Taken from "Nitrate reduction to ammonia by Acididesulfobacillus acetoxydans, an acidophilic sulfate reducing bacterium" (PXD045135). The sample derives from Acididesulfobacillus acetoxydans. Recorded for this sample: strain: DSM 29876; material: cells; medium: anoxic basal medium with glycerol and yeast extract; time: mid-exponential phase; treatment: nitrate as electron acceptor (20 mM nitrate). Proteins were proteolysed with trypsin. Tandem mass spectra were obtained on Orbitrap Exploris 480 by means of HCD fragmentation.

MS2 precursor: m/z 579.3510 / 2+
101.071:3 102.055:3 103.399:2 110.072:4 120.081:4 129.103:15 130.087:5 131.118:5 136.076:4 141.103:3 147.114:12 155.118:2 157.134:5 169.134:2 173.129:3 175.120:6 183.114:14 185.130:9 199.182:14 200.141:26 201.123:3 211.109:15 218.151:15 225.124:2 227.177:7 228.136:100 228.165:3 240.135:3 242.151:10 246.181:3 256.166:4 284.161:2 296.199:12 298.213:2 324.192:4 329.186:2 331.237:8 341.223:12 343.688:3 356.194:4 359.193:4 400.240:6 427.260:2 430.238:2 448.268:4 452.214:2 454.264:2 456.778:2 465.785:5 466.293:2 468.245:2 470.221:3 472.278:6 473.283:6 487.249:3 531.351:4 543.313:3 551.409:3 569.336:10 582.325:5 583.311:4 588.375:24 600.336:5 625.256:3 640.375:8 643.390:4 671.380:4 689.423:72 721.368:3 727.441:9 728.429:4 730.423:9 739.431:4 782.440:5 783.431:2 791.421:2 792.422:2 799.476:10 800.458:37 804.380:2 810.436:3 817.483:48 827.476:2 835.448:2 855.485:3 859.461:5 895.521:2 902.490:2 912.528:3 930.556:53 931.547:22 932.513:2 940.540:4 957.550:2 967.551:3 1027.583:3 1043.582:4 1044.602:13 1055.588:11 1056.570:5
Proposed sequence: LNIQTGSLIAK (near certain, 99%)
Modified residues: none
Theoretical neutral mass: 1156.6816 Da
Precursor error: +5.1 ppm
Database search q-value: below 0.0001
Source protein: Chaperone protein ClpB (clpB, A0A8S0WGE1)
Position in protein: 55-65
Species: Acididesulfobacillus acetoxydans
Residues the ladder does not order: S7-L8
Explained peaks: 228.136 b2; 689.423 y7; 930.556 y9; 817.483 y8; 800.458 y8-NH3; 200.141 a2; 588.375 y6; 211.109 b2-NH3; 218.151 y2; 129.103 y1-H2O; 1044.602 y10; 341.223 b3; 147.114 y1; 799.476 y8-H2O; 242.151 int IQ; 185.130 int IA; 331.237 y3; 400.240 y8-H2O++; 130.087 y1-NH3; 157.134 int IA-CO; 465.785 y9++; 531.351 y5; 359.193 int TGSL; 324.192 b3-NH3; 356.194 int NIQ; 940.540 b9; 101.071 immonium Q; 201.123 y2-NH3; 810.436 b8-NH3; 1027.583 y10-NH3; 456.778 y9-H2O++; 827.476 b8
Probable co-eluting peptide: ILAESGIGAGLR, charge 2, m/z 578.84; its peaks: 175.120 y1; 227.177 b2; 298.213 b3; 427.260 b4; 473.283 y5; 643.390 y7; 730.423 y8